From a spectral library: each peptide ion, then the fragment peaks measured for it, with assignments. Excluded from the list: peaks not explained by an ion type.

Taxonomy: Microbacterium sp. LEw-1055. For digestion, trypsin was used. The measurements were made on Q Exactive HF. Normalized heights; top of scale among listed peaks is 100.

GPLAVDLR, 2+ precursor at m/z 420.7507
70.066 100 imm. P
72.081 29 imm. V
86.097 58 imm. L/I
127.087 86 a2
155.081 86 b2
158.093 6 y1-NH3
175.119 29 y1
240.170 5 a3
268.165 5 b3
286.141 5 internal-AVD
288.203 96 y2
403.231 6 y3
573.335 25 y5
Confidence: confident, 99%